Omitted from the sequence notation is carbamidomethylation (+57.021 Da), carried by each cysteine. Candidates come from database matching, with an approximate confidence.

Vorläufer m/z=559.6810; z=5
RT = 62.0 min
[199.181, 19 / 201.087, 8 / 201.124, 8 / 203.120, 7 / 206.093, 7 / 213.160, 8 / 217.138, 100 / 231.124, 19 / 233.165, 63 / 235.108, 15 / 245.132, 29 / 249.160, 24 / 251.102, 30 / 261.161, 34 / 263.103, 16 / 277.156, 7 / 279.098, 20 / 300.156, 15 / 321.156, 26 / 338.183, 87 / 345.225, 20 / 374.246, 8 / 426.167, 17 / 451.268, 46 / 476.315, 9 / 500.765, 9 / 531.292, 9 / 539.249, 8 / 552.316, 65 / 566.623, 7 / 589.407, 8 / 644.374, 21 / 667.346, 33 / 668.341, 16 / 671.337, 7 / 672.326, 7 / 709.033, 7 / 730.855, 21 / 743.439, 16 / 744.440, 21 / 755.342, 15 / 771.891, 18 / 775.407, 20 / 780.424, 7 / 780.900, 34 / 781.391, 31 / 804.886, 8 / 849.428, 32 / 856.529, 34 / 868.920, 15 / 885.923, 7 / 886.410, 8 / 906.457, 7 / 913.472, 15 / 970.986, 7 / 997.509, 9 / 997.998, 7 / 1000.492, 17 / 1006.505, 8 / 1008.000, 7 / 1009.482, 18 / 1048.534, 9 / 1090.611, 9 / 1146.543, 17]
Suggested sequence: MLFDYLADKHGFRQEYLDTLYR
Match confidence: firm
Elemental formula: C129H188N32O36S
Precursor mass error: +3.6 ppm
Matched intensity: 64%
Protein match: Eukaryotic translation initiation factor 3 subunit E (EIF3E, P60228)
Order not fixed by the main ion series: M1-L2, F3-Y5, G11-Y16, Y21-R22
Identified fragments: 217.138 a2+, 233.165 LF-CO internal, 235.108 FD-CO internal, 245.132 b2+, 249.160 YL-CO internal, 251.102 DY-CO internal, 261.161 LF internal, 263.103 FD internal, 277.156 YL internal, 279.098 DY internal, 300.156 LAD internal, 321.156 y2-NH3+, 338.183 y2+, 426.167 FDY internal, 451.268 y3+, 539.249 LFDY internal, 552.316 y4+, 566.623 y13+++, 667.346 y5+, 671.337 y16+++, 672.326 b16+++, 709.033 y17+++, 771.891 y12-H2O++, 780.424 y6+, 780.900 y12++, 849.428 y13++, 913.472 y14++, 970.986 y15++, 997.509 y16-H2O++, 997.998 y16-NH3++, 1006.505 y16++

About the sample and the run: The specimen is from Homo sapiens. Conditions of this sample: material: cultured colon cancer cells; method: Q Exactive LC-MS/MS. Protease for the digest: trypsin. Acquired with HCD fragmentation.